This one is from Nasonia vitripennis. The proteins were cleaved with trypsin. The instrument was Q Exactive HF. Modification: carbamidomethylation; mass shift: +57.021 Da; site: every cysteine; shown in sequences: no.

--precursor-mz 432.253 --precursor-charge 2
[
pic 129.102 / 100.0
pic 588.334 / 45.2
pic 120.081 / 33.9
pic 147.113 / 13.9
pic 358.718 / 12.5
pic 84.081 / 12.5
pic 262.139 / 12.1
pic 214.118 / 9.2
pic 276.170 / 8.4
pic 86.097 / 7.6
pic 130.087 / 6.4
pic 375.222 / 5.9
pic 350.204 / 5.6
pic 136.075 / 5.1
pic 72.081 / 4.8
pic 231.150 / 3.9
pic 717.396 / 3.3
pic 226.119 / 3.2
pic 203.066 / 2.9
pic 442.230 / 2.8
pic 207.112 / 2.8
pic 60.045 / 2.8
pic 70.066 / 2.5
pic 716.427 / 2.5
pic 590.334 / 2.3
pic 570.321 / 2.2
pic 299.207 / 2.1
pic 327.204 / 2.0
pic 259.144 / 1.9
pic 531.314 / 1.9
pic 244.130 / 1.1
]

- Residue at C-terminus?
  K, lysine.

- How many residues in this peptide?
  Peptide length = 8 residues.

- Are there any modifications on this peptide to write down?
  The answer is no.

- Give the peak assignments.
  * 129.10 = y1-18
* 588.33 = y6
* 120.08 = imm. F
* 147.11 = y1
* 358.72 = y7^2
* 84.08 = imm. K-17
* 262.14 = y2
* 214.12 = internal GGV
* 276.17 = b2
* 86.10 = imm. L/I
* 130.09 = y1-17
* 375.22 = y3
* 350.20 = y7-17^2
* 72.08 = imm. V
* 717.40 = b7
* 716.43 = y7
* 570.32 = y6-18
* 327.20 = internal GGVL
* 259.14 = b2-17
* 531.31 = y5
* 244.13 = y2-18

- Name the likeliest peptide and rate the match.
  FKGGVLDK
Estimated probability: 0.99

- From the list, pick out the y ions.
  y1, y2, y3, y5, y6 and y7.

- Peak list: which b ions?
  b2 and b7.